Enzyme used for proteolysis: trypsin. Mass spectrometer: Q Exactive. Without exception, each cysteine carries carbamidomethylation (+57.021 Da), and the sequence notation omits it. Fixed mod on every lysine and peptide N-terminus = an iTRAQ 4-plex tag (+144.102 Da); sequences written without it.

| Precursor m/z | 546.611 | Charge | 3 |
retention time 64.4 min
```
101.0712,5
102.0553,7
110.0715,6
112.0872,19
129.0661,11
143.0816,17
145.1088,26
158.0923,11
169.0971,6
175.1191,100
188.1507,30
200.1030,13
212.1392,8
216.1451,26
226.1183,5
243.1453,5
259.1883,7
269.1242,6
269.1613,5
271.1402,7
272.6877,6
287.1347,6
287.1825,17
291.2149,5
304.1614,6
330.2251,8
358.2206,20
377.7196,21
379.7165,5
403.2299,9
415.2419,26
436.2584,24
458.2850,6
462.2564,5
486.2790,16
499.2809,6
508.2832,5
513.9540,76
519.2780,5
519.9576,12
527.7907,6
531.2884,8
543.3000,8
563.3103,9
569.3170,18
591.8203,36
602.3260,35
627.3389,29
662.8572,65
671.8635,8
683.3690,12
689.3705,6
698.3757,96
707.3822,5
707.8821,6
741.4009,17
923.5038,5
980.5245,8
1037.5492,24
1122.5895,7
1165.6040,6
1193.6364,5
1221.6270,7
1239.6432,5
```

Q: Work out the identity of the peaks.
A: [(101.0712, "immonium Q"), (102.0553, "immonium E"), (112.0872, "immonium R-NH3"), (129.0661, "internal-AG"), (143.0816, "internal-AA"), (145.1088, "whole tag"), (158.0923, "y1-NH3"), (175.1191, "y1"), (188.1507, "a1"), (200.1030, "internal-AQ"), (216.1451, "b1"), (259.1883, "a2"), (271.1402, "internal-AAGA"), (287.1347, "y2-NH3"), (287.1825, "b2"), (304.1614, "y2"), (330.2251, "a3"), (358.2206, "b3"), (379.7165, "y6^2+"), (403.2299, "y3"), (415.2419, "b4"), (436.2584, "y7^2+"), (458.2850, "a5"), (486.2790, "b5"), (499.2809, "y9-H3PO4^2+"), (513.9540, "p-H3PO4^3+"), (527.7907, "y10-H3PO4^2+"), (531.2884, "y4"), (543.3000, "b6"), (563.3103, "y11-H3PO4^2+"), (569.3170, "b12-H3PO4^2+"), (591.8203, "y12-H3PO4^2+"), (602.3260, "y5"), (627.3389, "y13-H3PO4^2+"), (662.8572, "y14-H3PO4^2+"), (683.3690, "b14-H3PO4^2+"), (741.4009, "y6-NH3")]

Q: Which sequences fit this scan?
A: AAAGAGGS(+79.97)LRAQVER - secure

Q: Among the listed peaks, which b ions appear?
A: b1, b2, b3, b4, b5 and b6.